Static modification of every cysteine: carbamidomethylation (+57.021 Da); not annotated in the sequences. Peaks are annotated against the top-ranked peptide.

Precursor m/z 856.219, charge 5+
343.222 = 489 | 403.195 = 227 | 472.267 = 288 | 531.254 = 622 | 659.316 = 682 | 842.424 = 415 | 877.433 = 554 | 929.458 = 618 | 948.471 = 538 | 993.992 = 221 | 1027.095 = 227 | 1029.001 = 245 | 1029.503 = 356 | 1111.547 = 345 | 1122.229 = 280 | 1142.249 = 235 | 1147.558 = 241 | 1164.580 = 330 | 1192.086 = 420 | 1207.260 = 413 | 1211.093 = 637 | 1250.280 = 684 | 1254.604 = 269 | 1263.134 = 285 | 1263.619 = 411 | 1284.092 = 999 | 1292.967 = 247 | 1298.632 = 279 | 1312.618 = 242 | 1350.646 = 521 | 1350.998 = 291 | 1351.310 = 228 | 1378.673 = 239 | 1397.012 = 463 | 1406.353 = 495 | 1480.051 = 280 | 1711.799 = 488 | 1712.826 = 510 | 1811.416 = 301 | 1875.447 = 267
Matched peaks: z3 343.222 | c3 403.195 | z4 472.267 | c4 531.254 | c5 659.316 | z14^2 842.424 | z16^2 929.458 | z18^2 1029.001 | z18^2 M+1 1029.503 | z33^3 1164.580 | z21^2 1192.086 | z34^3 1207.260 | z23^2 1263.134 | z24^2 1298.632
Sequences that fit: {"QEQQQQQQQQAAAVAAAATPQAQSSQPQSMLDQQRELAR": 0.90}
Formula: C173H286N60O65S; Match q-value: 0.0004; From protein: Bromodomain-containing protein 4 (BRD4, O60885); Residues: 1291-1329; Organism: Homo sapiens; Measured neutral mass: 4276.059 Da; Residues whose order the peaks leave open: Q1-Q3, Q7-A15, T19-Q21, A22-Q23, Q26-R35, L37-R39

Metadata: Origin (species): Homo sapiens. Experimental condition: strain: HEK293T; material: Myc-BRD4 immunoprecipitate gel band; genotype: overexpression of Myc-BRD4. The digest was prepared with trypsin. Fragment spectra were generated by ETD and measured on Orbitrap Fusion Lumos.